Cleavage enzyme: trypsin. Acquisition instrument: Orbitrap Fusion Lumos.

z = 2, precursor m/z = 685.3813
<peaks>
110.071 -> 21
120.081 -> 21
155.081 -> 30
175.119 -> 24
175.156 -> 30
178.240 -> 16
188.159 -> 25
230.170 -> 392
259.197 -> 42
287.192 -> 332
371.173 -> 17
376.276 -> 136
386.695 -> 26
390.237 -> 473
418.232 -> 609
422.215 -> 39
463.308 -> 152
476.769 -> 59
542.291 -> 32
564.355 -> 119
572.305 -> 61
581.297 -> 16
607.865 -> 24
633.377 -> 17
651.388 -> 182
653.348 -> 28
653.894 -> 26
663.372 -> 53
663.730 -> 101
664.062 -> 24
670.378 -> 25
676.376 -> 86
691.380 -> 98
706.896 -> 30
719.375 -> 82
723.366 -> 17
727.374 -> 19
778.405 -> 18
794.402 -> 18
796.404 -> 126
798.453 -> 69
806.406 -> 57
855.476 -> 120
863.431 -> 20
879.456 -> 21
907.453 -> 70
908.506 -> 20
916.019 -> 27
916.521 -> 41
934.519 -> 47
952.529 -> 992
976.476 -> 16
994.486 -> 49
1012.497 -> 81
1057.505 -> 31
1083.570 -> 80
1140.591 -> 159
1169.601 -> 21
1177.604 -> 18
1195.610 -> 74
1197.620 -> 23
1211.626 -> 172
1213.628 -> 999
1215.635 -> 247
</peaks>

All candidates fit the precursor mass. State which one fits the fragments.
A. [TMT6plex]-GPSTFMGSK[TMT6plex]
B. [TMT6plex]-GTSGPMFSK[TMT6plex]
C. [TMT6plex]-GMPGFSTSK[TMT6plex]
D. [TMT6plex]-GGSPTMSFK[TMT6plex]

(C)

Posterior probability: 99%
Fragment matches: {"y7+": 952.529, "b2+": 418.232, "a2+": 390.237, "whole tag": 230.170, "b1+": 287.192, "y4+": 651.388, "y2+": 463.308, "y1+": 376.276, "y6+": 855.476, "y3+": 564.355, "a5+": 691.380, "p-H2O++": 676.376, "b5+": 719.375, "y8+": 1083.570, "b7+": 907.453, "y5+": 798.453, "b4+": 572.305, "y7++": 476.769, "b6+": 806.406, "b8+": 994.486, "y7-H2O+": 934.519, "a1+": 259.197, "y8++": 542.291, "PG internal": 155.081, "a7+": 879.456, "imm F": 120.081, "y4-H2O+": 633.377, "b8-H2O+": 976.476}